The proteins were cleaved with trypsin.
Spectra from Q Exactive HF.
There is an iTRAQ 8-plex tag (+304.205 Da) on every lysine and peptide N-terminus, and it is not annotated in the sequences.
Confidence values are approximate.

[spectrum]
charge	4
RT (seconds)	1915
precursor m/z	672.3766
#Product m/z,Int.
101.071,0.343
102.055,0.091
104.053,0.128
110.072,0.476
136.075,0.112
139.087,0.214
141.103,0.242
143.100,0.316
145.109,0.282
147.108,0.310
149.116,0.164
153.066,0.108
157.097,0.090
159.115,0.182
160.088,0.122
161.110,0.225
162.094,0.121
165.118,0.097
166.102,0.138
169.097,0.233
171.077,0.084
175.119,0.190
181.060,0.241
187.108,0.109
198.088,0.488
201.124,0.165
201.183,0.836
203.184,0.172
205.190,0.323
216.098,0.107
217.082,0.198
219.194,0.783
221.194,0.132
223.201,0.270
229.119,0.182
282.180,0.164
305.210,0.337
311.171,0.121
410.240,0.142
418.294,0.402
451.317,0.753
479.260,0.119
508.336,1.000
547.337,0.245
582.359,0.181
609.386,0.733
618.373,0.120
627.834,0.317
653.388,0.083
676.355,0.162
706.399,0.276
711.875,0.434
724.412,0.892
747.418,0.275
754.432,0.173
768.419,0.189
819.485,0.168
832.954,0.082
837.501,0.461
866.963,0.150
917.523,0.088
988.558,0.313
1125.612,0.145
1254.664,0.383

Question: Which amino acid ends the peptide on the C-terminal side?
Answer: Lysine (K)

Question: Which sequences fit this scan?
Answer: LEAELGAHEPAIQSVLDTGK (99%)

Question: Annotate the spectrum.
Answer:
mz,ion
451.32,y1
508.34,y2
609.39,y3
724.41,y4
837.50,y5
418.29,b1
547.34,b2
618.37,b3
747.42,b4
917.52,b6
988.56,b7
1125.61,b8
1254.66,b9
627.83,b9²⁺
676.36,b10²⁺
711.88,b11²⁺
768.42,b12²⁺
706.40,y4-H2O
819.49,y5-H2O
866.96,b14-H2O²⁺
141.10,PA-CO internal
169.10,PA internal
187.11,SV internal
198.09,QS-H2O internal
201.12,LD-CO internal
216.10,QS internal
217.08,DT internal
229.12,LD internal
282.18,PAI internal
410.24,PAIQ internal
101.07,imm Q
102.06,imm E
110.07,imm H
305.21,intact tag

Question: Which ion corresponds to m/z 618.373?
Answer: At m/z 618.373 the ion is b3, which denotes the first 3 residues (LEA), charge 1+.

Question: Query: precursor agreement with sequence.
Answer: Calculated m/z 672.3772 implies an error of -1.0 ppm.